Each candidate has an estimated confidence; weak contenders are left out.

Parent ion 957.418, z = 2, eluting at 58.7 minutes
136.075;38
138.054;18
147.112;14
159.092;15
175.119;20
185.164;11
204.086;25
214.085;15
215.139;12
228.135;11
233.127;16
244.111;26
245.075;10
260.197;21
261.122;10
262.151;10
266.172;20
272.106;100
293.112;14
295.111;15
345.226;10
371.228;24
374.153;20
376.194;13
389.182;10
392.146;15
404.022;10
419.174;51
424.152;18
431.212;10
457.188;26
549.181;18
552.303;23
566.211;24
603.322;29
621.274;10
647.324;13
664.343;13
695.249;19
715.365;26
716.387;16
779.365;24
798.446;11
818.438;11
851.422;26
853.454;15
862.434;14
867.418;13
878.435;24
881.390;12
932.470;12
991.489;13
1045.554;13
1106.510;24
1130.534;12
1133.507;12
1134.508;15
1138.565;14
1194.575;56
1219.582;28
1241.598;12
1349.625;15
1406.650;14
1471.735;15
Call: [+26.0157]-MNFM[+15.9949]EIDEFYYELK (high, 90%)
PTMs: an acetaldehyde adduct on the N-terminus and oxidation on M4 | Calculated mass: 1912.8263 Da | Explained intensity: 39% | Cleavages seen: 10 of 13 | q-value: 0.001 | Protein: Larval serum protein 1 beta chain (Lsp1beta, P11996) | Protein positions: 608-621 | Observed mass: 1912.821 Da | Order taken from the database: M1-N2, D7-E8, Y11-E12
What each peak is: 147.112 is y1, 260.197 is y2, 552.303 is y4, 715.365 is y5, 862.434 is y6, 1106.510 is y8, 1219.582 is y9, 272.106 is b2, 419.174 is b3, 566.211 is b4, 695.249 is b5, 371.228 is y3-H2O, 549.181 is b4-NH3, 244.111 is a2, 392.146 is int. DEF, 424.152 is int. FM[+15.9949]E, 136.075 is imm Y

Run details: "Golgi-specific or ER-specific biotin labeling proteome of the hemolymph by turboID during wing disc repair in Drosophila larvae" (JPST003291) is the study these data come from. Sample source (organism): Drosophila melanogaster. Sample conditions: material: larval hemolymph; genotype: fat body Mgat2-V5-TurboID (Golgi-targeted); treatment: wing disc ablation. Protease: trypsin. MS2 spectra: HCD, acquired on Q Exactive.